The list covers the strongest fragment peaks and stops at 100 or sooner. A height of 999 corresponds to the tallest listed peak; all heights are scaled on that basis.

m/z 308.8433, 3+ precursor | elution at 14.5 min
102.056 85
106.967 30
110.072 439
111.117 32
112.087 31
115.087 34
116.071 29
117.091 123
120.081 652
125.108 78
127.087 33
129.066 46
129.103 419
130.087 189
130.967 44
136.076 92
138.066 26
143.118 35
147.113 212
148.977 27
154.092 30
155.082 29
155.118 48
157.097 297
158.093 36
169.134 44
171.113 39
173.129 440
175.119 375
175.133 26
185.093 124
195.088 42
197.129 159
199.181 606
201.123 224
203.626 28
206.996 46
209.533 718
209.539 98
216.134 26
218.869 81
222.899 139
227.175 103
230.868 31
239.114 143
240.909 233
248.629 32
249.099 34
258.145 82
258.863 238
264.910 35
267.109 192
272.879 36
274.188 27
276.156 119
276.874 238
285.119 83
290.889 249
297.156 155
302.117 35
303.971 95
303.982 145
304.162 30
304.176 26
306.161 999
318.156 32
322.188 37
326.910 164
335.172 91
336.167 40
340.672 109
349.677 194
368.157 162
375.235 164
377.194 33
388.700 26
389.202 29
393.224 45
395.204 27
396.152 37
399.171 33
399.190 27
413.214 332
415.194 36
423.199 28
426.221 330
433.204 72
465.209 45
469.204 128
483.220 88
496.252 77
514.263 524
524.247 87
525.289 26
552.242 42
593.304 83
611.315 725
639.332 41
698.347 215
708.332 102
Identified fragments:
147.113: y1+
276.156: y2+
413.214: y3+
514.263: y4+
611.315: y5+
306.161: y5++
698.347: y6+
349.677: y6++
227.175: b2+
129.103: y1-H2O+
130.087: y1-NH3+
258.145: y2-H2O+
395.204: y3-H2O+
496.252: y4-H2O+
248.629: y4-H2O++
593.304: y5-H2O+
297.156: y5-H2O++
340.672: y6-H2O++
199.181: a2+
318.156: int(PTH-H2O)
336.167: int(PTH)
368.157: int(THE)
423.199: int(SPTH)
465.209: int(PTHE)
102.056: Imm-E
110.072: Imm-H
Match: LLSPTHEK
Estimated probability: 99%
Runners-up: nothing close
Mods: none
Formula: C41H69N11O13
Error: +0.5 ppm
Explained intensity: 43%
Bond coverage: 6 of 7
From protein: Ubiquitin carboxyl-terminal hydrolase 10 (Usp10, P52479)
Protein's organism: Mus musculus
Precursor neutral mass: 923.508 Da
Order taken from the database: none

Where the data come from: The sample originates from Mus musculus. Recorded for this sample: material: brain hemisphere dissociated cells; genotype: wild type (R6/2 littermate); treatment: UV cross-linked (254 nm); extract: oligo(dT) pull-down of RNA-bound peptides; method: Q Exactive HF, C18 nanoLC, DDA. Protease: trypsin. Note that fragmentation was by HCD.